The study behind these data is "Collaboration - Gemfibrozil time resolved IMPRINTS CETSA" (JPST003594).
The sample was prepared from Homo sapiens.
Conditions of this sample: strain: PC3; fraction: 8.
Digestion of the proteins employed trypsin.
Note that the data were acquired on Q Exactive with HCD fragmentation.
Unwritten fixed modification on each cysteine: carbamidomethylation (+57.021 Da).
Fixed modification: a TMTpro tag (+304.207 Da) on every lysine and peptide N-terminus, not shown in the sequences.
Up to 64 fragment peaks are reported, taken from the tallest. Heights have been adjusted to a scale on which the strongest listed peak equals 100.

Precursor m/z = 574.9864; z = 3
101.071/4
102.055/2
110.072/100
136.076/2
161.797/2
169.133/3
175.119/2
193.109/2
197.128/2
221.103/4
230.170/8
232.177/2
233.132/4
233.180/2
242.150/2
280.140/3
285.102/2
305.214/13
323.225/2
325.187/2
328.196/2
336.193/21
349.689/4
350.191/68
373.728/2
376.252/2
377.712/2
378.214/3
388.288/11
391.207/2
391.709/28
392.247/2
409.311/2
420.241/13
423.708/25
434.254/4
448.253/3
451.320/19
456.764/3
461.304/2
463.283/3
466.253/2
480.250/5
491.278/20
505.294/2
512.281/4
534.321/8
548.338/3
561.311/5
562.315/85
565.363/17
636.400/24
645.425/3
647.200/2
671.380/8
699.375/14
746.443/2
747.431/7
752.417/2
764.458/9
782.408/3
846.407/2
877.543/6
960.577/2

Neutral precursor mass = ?
The m/z less the proton mass (1.00728), all multiplied by 3, is 1721.937 Da.

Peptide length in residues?
The peptide has 10 residues.

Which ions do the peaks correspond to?
101.071: imm Q
110.072: imm H
242.150: int LQ
280.140: int AAH
285.102: int HM[Oxidation]
305.214: cleaved tag
350.191: b4^2+
392.247: a1
420.241: b1
423.708: b5^2+
451.320: y1
463.283: a2
480.250: b6^2+
491.278: b2
534.321: a3
548.338: y2-NH3
562.315: b3
565.363: y2
636.400: y3
671.380: a4
699.375: b4
746.443: y4-H2O
747.431: y4-NH3
764.458: y4
782.408: b5-CH4SO
846.407: b5
877.543: y5
960.577: y6-CH4SO

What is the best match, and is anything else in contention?
DAAHM[Oxidation]LQANK (confidence 0.99)

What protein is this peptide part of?
Sperm-associated antigen 7 (SPAG7, O75391), residues 178 to 187.

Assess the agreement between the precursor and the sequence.
theoretical_mz=574.9866; error=-0.4 ppm.